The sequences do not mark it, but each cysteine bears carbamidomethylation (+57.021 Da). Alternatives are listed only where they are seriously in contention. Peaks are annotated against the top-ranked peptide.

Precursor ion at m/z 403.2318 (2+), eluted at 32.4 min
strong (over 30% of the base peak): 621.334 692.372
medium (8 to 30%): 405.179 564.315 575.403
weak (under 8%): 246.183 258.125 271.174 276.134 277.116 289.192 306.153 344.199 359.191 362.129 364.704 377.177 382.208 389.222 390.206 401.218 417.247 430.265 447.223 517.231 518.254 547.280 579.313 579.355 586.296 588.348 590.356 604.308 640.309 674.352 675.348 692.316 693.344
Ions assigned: 417.247 y3, 564.315 y4, 621.334 y5, 692.372 y6, 389.222 b4, 518.254 b5, 271.174 y2-17, 547.280 y4-17, 604.308 y5-17, 674.352 y6-18, 675.348 y6-17, 276.134 internal-AGF, 277.116 internal-FE, 405.179 internal-AGFE, 447.223 internal-GFEL
ID: IAGFELR
Assignment confidence: confident
Formula: C37H60N10O10
Theoretical neutral mass: 804.4494 Da
Precursor error: -0.4 ppm
Intensity explained: 85%
Bond coverage: 5 of 6
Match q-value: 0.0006
Protein match: Aminopeptidase N (CCNA_03680, A0A0H3CCT8)
Location: 5-11
Species: Caulobacter vibrioides

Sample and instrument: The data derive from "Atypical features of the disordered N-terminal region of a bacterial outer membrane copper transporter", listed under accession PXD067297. This sample is of Caulobacter vibrioides NA1000 origin. Sample details: strain: NA1000; medium: PYE. Enzyme: trypsin. Spectra from timsTOF Pro.